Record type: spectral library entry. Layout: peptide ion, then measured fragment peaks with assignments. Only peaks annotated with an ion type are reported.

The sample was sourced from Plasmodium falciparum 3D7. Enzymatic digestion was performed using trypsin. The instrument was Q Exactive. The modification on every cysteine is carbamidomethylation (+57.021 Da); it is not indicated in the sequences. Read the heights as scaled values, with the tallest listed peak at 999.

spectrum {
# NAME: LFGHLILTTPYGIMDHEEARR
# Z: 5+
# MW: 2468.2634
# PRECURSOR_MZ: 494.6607
ProductMz & rel_int & label \\
171.113 & 38 & GI internal \\
175.119 & 256 & y1+ \\
187.144 & 39 & LT-CO internal \\
195.087 & 87 & GH internal \\
197.128 & 61 & LT-H2O internal \\
215.139 & 242 & LT internal \\
233.128 & 327 & PY-CO internal \\
233.164 & 117 & a2+ \\
251.150 & 39 & HL internal \\
261.123 & 91 & PY internal \\
308.171 & 149 & GHL internal \\
318.144 & 134 & PYG internal \\
342.155 & 138 & FGH internal \\
402.257 & 125 & y3+ \\
421.255 & 89 & GHLI internal \\
427.245 & 124 & a4+ \\
455.240 & 234 & b4+ \\
514.273 & 43 & y4-NH3+ \\
531.300 & 68 & y4+ \\
540.329 & 134 & a5+ \\
568.324 & 349 & b5+ \\
643.314 & 77 & y5-NH3+ \\
653.413 & 153 & a6+ \\
660.341 & 70 & y5+ \\
677.295 & 55 & PYGIMD internal \\
681.407 & 306 & b6+ \\
780.374 & 128 & y6-NH3+ \\
794.491 & 85 & b7+ \\
797.400 & 999 & y6+ \\
877.529 & 99 & b8-H2O+ \\
895.400 & 88 & y7-NH3+ \\
912.427 & 145 & y7+ \\
978.576 & 79 & b9-H2O+ \\
1026.442 & 42 & y8-NH3+ \\
1043.468 & 367 & y8+ \\
1156.551 & 96 & y9+ \\
1195.562 & 83 & y10-H2O+ \\
1213.572 & 870 & y10+ \\
1358.623 & 51 & y11-H2O+ \\
1376.634 & 584 & y11+ \\
1455.681 & 50 & y12-H2O+ \\
1456.687 & 86 & y12-H2O+ M+1 \\
1473.687 & 464 & y12+ \\
}
Estimated confidence: 0.99

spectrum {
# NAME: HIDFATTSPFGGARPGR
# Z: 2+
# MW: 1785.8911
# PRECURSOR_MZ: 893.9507
ProductMz & rel_int & label \\
175.119 & 103 & y1+ \\
217.133 & 215 & PF-CO internal \\
223.155 & 999 & a2+ \\
245.128 & 280 & PF internal \\
251.150 & 559 & b2+ \\
329.193 & 419 & y3+ \\
348.167 & 264 & b3-H2O+ \\
366.177 & 325 & b3+ \\
485.251 & 89 & a4+ \\
513.245 & 133 & b4+ \\
584.283 & 177 & b5+ \\
897.468 & 170 & y9-NH3+ \\
914.493 & 177 & y9+ \\
984.500 & 88 & y10-NH3+ \\
1001.526 & 110 & y10+ \\
1085.553 & 95 & y11-NH3+ \\
1186.600 & 101 & y12-NH3+ \\
1203.623 & 121 & y12+ \\
1257.629 & 84 & y13-NH3+ \\
1421.726 & 903 & y14+ \\
1458.711 & 177 & b14+ \\
1519.728 & 271 & y15-NH3+ \\
1536.753 & 337 & y15+ \\
1649.843 & 72 & y16+ \\
}
Estimated confidence: 0.99

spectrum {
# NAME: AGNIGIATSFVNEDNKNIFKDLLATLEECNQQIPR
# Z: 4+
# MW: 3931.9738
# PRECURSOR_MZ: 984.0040
ProductMz & rel_int & label \\
272.172 & 999 & y2+ \\
285.157 & 51 & GNI internal \\
328.199 & 265 & a4+ \\
356.194 & 111 & b4+ \\
385.256 & 173 & y3+ \\
396.189 & 170 & b5-NH3+ \\
413.216 & 107 & b5+ \\
498.305 & 39 & a6+ \\
509.273 & 175 & b6-NH3+ \\
513.315 & 107 & y4+ \\
526.300 & 56 & b6+ \\
580.311 & 63 & b7-NH3+ \\
641.374 & 100 & y5+ \\
738.393 & 43 & y6-NH3+ \\
755.416 & 166 & y6+ \\
898.417 & 44 & y7-NH3+ \\
915.448 & 248 & y7+ \\
1026.476 & 41 & y8-H2O+ \\
1044.491 & 277 & y8+ \\
1155.516 & 52 & y9-H2O+ \\
1173.533 & 375 & y9+ \\
1286.616 & 174 & y10+ \\
1370.648 & 47 & y11-NH3+ \\
1387.664 & 230 & y11+ \\
1440.691 & 41 & y12-H2O+ \\
1458.699 & 236 & y12+ \\
1684.858 & 38 & y14+ \\
1799.896 & 52 & y15+ \\
}
Estimated confidence: 0.99

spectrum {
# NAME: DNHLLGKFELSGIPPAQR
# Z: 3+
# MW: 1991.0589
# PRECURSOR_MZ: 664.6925
ProductMz & rel_int & label \\
158.093 & 34 & y1-NH3+ \\
175.119 & 153 & y1+ \\
186.124 & 56 & GK internal \\
230.077 & 43 & b2+ \\
240.135 & 44 & LSG-H2O internal \\
249.124 & 51 & FE-CO internal \\
251.151 & 54 & HL internal \\
258.145 & 40 & LSG internal \\
277.118 & 45 & FE internal \\
349.126 & 82 & b3-H2O+ \\
367.136 & 257 & b3+ \\
452.224 & 33 & a4+ \\
463.193 & 35 & b4-NH3+ \\
471.268 & 249 & y4+ \\
480.221 & 147 & b4+ \\
551.293 & 104 & y5-NH3+ \\
568.320 & 999 & y5+ \\
593.305 & 102 & b5+ \\
650.326 & 35 & b6+ \\
738.425 & 140 & y7+ \\
801.425 & 50 & b15-NH3++ \\
825.458 & 209 & y8+ \\
907.474 & 39 & b8-H2O+ \\
921.508 & 35 & y9-NH3+ \\
938.544 & 67 & y9+ \\
}
Estimated confidence: 0.99